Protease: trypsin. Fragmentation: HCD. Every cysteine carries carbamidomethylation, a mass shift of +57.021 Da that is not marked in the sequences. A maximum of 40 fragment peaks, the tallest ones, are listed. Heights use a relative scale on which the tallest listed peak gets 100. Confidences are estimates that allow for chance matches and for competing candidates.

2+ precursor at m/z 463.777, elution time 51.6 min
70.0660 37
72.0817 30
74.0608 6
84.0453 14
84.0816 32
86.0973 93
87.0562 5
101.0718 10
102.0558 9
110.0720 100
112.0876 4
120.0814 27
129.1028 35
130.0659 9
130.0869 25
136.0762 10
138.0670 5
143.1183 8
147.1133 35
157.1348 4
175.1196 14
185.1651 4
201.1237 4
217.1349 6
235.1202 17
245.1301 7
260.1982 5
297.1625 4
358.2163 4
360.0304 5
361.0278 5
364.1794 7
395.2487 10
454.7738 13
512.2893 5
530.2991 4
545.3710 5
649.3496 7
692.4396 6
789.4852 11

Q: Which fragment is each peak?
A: [(147.1133, "y1 +K"), (260.1982, "y2 +L"), (545.3710, "y5 +LTA"), (692.4396, "y6 +F"), (789.4852, "y7 +P"), (395.2487, "y7^2"), (235.1202, "b2 +HP"), (129.1028, "y1-H2O"), (130.0869, "y1-NH3"), (364.1794, "b3-H2O"), (649.3496, "b6-H2O"), (454.7738, "precursor-H2O^2"), (217.1349, "internal PF-CO"), (245.1301, "internal PF"), (358.2163, "internal PFL"), (530.2991, "internal PFLTA"), (70.0660, "imm P"), (74.0608, "imm T"), (84.0816, "imm K-NH3"), (86.0973, "imm L/I"), (110.0720, "imm H"), (120.0814, "imm F")]

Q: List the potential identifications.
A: HPFLTALK [99%]

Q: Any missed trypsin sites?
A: Missed cleavages: none.

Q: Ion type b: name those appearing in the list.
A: b2.